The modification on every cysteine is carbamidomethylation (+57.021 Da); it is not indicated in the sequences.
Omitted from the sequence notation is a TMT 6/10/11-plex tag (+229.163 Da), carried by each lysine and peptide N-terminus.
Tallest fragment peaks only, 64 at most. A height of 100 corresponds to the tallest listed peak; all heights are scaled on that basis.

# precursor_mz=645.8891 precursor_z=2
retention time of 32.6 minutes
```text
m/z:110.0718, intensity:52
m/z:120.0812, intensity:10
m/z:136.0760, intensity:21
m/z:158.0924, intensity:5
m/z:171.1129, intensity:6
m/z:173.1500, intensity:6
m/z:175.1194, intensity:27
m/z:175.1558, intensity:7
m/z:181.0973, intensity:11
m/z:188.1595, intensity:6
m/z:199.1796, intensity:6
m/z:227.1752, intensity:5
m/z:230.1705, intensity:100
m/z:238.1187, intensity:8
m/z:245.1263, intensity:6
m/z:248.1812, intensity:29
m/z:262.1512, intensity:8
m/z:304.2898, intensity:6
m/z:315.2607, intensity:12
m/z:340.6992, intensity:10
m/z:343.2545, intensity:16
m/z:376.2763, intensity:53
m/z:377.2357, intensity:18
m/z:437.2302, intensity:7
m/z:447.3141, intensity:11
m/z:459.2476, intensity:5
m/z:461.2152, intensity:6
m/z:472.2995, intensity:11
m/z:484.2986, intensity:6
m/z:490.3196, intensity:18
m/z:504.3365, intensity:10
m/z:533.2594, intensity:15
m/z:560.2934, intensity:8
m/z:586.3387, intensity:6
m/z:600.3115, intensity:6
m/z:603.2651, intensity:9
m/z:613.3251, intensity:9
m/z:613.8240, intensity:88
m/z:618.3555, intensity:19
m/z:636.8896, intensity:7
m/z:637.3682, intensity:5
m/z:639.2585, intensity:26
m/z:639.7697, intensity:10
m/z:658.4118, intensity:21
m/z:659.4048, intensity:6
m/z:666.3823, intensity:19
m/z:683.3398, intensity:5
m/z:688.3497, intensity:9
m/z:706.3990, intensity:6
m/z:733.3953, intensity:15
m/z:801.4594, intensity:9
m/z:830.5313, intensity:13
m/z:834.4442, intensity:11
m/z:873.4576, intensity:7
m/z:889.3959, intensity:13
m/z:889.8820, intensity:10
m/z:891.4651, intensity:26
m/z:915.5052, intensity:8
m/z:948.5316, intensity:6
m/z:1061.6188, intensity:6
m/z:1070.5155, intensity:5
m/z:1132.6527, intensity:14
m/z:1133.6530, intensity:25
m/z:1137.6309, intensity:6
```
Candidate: LEITDNK
Estimated probability: 0.90
Modifications: only the fixed ones
Formula: C51[13C]8H101N11[15N]2O18
Monoisotopic mass: 1289.7597 Da
Error: +3.1 ppm
Intensity explained: 26%
Bond coverage: 5 of 6
Observed mass: 1289.764 Da
Residues whose order the peaks leave open: T4-D5
Peak identities: 230.1705: tag ion; 315.2607: a1; 343.2545: b1; 376.2763: y1; 472.2995: b2; 490.3196: y2; 636.8896: precursor-H2O++; 637.3682: precursor-NH3++; 706.3990: y4; 801.4594: b5; 915.5052: b6; 948.5316: y6

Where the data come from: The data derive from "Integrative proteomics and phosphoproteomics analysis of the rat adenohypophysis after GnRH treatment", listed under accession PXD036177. organism=Rattus norvegicus. Recorded for this sample: material: adenohypophysis; multiplexed conditions: negative control and GnRH (gonadorelin) treated. Proteolysis was carried out with trypsin. Acquisition details: instrument Q Exactive HF, fragmentation HCD.